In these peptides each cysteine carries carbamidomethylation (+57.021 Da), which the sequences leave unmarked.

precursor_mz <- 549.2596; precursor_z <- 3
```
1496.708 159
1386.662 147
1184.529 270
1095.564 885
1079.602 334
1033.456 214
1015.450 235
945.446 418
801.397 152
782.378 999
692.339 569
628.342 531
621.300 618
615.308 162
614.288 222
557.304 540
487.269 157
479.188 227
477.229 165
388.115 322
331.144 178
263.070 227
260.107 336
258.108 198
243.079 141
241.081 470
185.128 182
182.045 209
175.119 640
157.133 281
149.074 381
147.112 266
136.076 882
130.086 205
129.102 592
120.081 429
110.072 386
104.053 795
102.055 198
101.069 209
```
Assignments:
- 147.11: y1 +K
- 477.23: y4 +ENS
- 614.29: y5 +H
- 782.38: y7 +PA
- 945.45: y8 +Y
- 1386.66: y12
- 260.11: b2 +MQ
- 331.14: b3 +A
- 129.10: y1-H2O
- 130.09: y1-NH3
- 1184.53: y10-H2O
- 1496.71: y13-H2O
- 243.08: b2-NH3
- 1015.45: b9-NH3
- 101.07: Imm-Q
- 102.06: Imm-E
- 104.05: Imm-M
- 110.07: Imm-H
- 136.08: Imm-Y
Peptide candidates:
  MQALEQYPAHENSK	secure, 99%
PTMs: none
Precursor mass error: +0.2 ppm
Intensity explained: 47%
Cleavages seen: 7 of 13
Protein match: mRNA cap guanine-N(7) methyltransferase (Rnmt, Q9D0L8)
Residues: 404-417
Species: Mus musculus
Measured neutral mass: 1644.757 Da

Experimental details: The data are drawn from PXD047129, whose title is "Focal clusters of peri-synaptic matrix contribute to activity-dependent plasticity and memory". The sample analysed here came from Mus musculus. The study asks whether activity-dependent remodelling of peri-synaptic extracellular matrix carrying CS56 chondroitin sulfate glycoepitopes contributes to synaptic plasticity and memory in mice. CS56 co-immunoprecipitation from synaptosomal and light membrane fractions was analysed by in-gel digestion and LC-MS/MS to identify CS56-carrying or CS56-binding synaptic proteins. The proteins were cleaved with trypsin. Measurements were performed with Q Exactive HF as the instrument.